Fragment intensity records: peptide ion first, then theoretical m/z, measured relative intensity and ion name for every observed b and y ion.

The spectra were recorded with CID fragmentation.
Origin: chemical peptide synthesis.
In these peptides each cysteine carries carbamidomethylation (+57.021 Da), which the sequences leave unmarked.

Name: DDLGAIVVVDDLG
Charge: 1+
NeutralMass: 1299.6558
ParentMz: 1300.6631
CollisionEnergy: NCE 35
mass: [472.204, 585.288, 617.314, 684.356, 783.425, 882.493, 997.520, 1112.547, 1225.631]
ab: [1, 3, 2, 17, 35, 31, 13, 47, 100]
annotation: ["b5", "b6", "y6", "b7", "b8", "b9", "b10", "b11", "b12"]

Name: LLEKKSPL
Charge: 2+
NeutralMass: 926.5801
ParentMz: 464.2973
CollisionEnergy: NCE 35
mass: [227.175, 229.155, 242.660, 316.187, 351.213, 356.218, 398.750, 407.755, 444.282, 484.313, 572.377, 612.408, 699.440, 701.419, 796.493, 814.503]
ab: [31, 32, 3, 10, 16, 7, 18, 100, 12, 4, 33, 22, 19, 80, 4, 10]
annotation: ["b2", "y2", "b4^2", "y3", "y6^2", "b3", "b7^2", "y7^2", "y4", "b4", "y5", "b5", "b6", "y6", "b7", "y7"]

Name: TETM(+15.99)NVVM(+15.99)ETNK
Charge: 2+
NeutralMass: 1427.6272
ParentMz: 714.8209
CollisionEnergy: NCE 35
mass: [231.098, 261.156, 332.145, 362.203, 479.181, 491.246, 549.252, 593.224, 599.776, 638.281, 664.297, 692.292, 737.350, 791.360, 836.418, 938.396, 950.461, 1067.438, 1097.497, 1168.486, 1198.544, 1282.529]
ab: [5, 3, 2, 7, 3, 13, 3, 3, 100, 46, 3, 28, 74, 11, 8, 8, 24, 6, 10, 7, 19, 5]
annotation: ["b2", "y2", "b3", "y3", "b4", "y4", "y9^2", "b5", "y10^2", "y5", "y11^2", "b6", "y6", "b7", "y7", "b8", "y8", "b9", "y9", "b10", "y10", "b11"]

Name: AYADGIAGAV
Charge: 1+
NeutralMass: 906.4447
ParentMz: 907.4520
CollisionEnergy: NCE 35
mass: [421.172, 478.193, 487.287, 591.277, 602.314, 662.314, 673.352, 719.336, 790.373, 836.415]
ab: [3, 2, 3, 21, 6, 27, 7, 20, 100, 2]
annotation: ["b4", "b5", "y6", "b6", "y7", "b7", "y8", "b8", "b9", "y9"]